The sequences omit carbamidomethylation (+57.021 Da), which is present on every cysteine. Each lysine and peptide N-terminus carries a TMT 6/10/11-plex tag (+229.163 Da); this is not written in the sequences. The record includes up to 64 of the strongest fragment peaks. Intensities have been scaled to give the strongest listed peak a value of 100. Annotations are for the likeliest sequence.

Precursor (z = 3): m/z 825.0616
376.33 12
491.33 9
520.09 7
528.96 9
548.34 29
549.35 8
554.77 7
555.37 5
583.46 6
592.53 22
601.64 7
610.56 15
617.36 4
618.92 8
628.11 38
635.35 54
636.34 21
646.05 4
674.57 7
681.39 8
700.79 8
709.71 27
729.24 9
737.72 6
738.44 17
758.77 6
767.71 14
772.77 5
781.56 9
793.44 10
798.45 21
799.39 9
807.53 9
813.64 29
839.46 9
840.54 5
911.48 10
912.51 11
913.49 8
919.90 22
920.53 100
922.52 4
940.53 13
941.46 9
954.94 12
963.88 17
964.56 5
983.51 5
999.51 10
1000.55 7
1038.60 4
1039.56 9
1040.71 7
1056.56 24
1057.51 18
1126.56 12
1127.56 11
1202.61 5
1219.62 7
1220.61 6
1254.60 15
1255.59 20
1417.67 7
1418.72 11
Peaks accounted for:
- y1 +K, 376.33
- y2 +D, 491.33
- y3 +G, 548.34
- y4 +S, 635.35
- y5 +Y, 798.45
- y6 +N, 912.51
- y7 +S, 999.51
- y8 +G, 1056.56
- y8++, 528.96
- y9 +Y, 1219.62
- y9++, 610.56
- y10++ +A, 646.05
- y11++ +G, 674.57
- y12++ +W, 767.71
- b5, 681.39
- b6 +G, 738.44
- b7 +T, 839.46
- b8 +T, 940.53
- b9 +W, 1126.56
- b10++ +G, 592.53
- b11 +A, 1254.60
- b11++, 628.11
- b12 +Y, 1417.67
- b12++, 709.71
- b14++ +GS, 781.56
- b16++ +NY, 919.90
- b17++ +S, 963.88
- y4-H2O, 617.36
- y8-H2O, 1038.60
- y8-NH3, 1039.56
- y9-NH3, 1202.61
- b8-H2O, 922.52
- b10-H2O++, 583.46
- b11-H2O++, 618.92
- y3 isotope, 549.35
- y4 isotope, 636.34
- y5 isotope, 799.39
- b7 isotope, 840.54
- y6 isotope, 913.49
- b8 isotope, 941.46
- y7 isotope, 1000.55
- y8-NH3 isotope, 1040.71
- y8 isotope, 1057.51
- b9 isotope, 1127.56
- y9 isotope, 1220.61
Candidate: SGGSYGTTWGAYGSNYSGDK, almost certain, 99%
Modifications: only the fixed ones
Error: +1.2 ppm
Share of listed intensity explained: 69%
Cleavages seen: 15 of 19
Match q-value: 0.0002
From protein: Trinucleotide repeat-containing gene 6A protein (TNRC6A, Q8NDV7)
Protein positions: 514-533
Taxon: Homo sapiens
Neutral mass: 2472.163 Da
Residues the ladder does not order: S1-Y5

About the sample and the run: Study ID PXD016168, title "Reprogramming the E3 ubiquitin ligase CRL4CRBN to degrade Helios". Material from Homo sapiens was analysed. Peptides were generated by digestion with trypsin. Instrument and fragmentation method: Orbitrap Fusion Lumos, CID. Fragment tolerance: 0.5 m/z.